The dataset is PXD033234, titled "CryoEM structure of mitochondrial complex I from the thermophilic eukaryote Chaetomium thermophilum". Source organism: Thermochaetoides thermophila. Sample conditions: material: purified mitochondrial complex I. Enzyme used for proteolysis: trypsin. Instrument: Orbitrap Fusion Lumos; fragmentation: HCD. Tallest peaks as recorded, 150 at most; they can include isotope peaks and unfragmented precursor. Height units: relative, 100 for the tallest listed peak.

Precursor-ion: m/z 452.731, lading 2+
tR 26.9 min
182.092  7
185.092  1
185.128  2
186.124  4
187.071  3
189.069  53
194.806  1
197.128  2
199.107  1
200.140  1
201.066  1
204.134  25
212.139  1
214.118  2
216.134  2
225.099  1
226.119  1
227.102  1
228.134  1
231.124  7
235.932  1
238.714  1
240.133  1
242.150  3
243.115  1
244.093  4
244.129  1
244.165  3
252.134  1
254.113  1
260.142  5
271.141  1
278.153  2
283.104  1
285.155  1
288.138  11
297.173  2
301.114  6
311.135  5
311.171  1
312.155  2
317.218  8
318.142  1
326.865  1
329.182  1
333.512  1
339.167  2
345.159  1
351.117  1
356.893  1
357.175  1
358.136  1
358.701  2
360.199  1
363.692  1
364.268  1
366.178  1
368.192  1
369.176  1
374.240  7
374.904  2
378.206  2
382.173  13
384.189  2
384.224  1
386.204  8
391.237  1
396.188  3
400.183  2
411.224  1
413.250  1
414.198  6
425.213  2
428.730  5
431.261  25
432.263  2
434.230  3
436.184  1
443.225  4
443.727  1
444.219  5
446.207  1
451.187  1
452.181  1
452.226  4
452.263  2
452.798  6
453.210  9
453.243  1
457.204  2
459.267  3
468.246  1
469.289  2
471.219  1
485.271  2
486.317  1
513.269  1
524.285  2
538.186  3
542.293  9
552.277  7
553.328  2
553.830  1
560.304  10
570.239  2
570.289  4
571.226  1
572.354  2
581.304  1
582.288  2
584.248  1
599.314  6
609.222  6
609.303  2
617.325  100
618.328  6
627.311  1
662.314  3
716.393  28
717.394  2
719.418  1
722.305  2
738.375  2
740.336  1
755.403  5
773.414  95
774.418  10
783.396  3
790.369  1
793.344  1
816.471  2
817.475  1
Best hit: MGVGEGGIGK
Reliability: 99%
Also possible: nothing close
Modifications: none
Molecular formula: C37H65N11O13S
Calculated mass: 903.4484 Da
Intensity explained: 67%
Labelled peaks: 186.124 is y_2-H2O, 187.071 is int(GE), 189.069 is b_2, 204.134 is y_2, 214.118 is int(GVG), 216.134 is y_5++, 228.134 is int(GGI), 244.093 is int(GEG), 260.142 is a_3, 285.155 is int(GGIG), 288.138 is b_3, 301.114 is int(GEGG), 317.218 is y_3, 345.159 is b_4, 357.175 is int(EGGI), 358.701 is y_8++, 374.240 is y_4, 378.206 is y_9-H2O++, 431.261 is y_5, 432.263 is y_5 isotope, 444.219 is precursor-NH3++, 542.293 is y_6-H2O, 560.304 is y_6, 570.239 is b_7-H2O, 599.314 is y_7-H2O, 617.325 is y_7, 618.328 is y_7 isotope, 716.393 is y_8, 717.394 is y_8 isotope, 740.336 is b_9-H2O, 755.403 is y_9-H2O, 773.414 is y_9, 774.418 is y_9 isotope